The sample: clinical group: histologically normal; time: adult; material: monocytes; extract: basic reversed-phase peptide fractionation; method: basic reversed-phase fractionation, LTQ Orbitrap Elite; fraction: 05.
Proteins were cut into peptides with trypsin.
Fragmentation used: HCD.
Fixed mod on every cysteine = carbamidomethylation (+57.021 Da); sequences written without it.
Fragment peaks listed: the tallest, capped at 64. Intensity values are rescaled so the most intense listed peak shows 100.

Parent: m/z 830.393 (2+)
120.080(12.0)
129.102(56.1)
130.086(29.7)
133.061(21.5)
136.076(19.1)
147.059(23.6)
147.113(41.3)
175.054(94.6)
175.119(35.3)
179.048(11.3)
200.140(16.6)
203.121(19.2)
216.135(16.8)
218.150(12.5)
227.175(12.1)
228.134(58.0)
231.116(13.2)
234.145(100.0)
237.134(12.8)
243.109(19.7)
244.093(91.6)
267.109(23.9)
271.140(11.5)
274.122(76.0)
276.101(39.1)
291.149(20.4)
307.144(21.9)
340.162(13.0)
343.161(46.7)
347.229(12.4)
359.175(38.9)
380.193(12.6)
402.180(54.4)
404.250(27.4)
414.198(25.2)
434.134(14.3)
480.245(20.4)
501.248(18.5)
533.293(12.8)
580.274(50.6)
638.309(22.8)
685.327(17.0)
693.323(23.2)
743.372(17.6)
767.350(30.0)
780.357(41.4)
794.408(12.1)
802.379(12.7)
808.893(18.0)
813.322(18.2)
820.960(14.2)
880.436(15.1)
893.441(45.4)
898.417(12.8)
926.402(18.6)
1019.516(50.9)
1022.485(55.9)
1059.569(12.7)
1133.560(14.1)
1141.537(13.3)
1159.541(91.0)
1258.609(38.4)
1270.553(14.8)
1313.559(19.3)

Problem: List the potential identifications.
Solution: (carb)-MVQVHELSCEGISK
Probability correct: 99%

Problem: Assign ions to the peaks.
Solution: 129.10 y1-H2O; 130.09 y1-NH3; 147.06 a1; 147.11 y1; 175.05 b1; 200.14 internal VQ-CO; 216.14 y2-H2O; 228.13 internal VQ; 234.15 y2; 237.13 internal VH; 267.11 internal HE; 274.12 b2; 347.23 y3; 380.19 internal HEL; 402.18 b3; 404.25 y4; 434.13 internal SCEG; 501.25 b4; 533.29 y5; 580.27 y10++; 638.31 b5; 685.33 y12-NH3++; 693.32 y6; 743.37 y13++; 767.35 b6; 780.36 y7; 880.44 b7; 893.44 y8; 1022.49 y9; 1141.54 y10-H2O; 1159.54 y10; 1258.61 y11; 1313.56 b11

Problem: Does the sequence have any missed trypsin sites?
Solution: No, none.